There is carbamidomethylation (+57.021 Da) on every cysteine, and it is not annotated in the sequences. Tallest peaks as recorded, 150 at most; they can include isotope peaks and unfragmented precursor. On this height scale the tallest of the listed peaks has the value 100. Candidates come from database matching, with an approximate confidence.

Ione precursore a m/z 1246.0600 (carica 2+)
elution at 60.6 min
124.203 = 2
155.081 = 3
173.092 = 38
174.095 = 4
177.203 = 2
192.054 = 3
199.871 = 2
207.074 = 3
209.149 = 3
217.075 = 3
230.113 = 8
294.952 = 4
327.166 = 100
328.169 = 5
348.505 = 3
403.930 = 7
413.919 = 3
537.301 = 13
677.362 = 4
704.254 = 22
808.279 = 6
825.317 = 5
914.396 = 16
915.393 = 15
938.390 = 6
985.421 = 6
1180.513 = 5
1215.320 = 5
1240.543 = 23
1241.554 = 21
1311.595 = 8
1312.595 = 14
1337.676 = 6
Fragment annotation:
327.166,y4
173.092,y2
1240.543,y13
1241.554,y13 iso1
1312.595,y14 iso1
537.301,y6
1311.595,y14
230.113,y3
808.279,b7-NH3
938.390,b8
328.169,y4 iso1
825.317,b7
174.095,y2 iso1
155.081,y2-H2O
Likeliest peptide: QSDYMEALLQAPGSSMEDPLPGPG via the M+1 peak [more likely than not, 65%]; else QSDYMEALLQ[+0.9840]APGSSMEDPLPGPG [less likely, 25%]
A deamidated peptide is hard to tell from a heavier isotope of the unmodified one.
Protein match: Golgi reassembly-stacking protein 1 (GORASP1, Q9BQQ3); Protein's organism: Homo sapiens; Measured neutral mass: 2490.105 Da (M+1 peak)

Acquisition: Sample origin: Homo sapiens. Fragmented using HCD.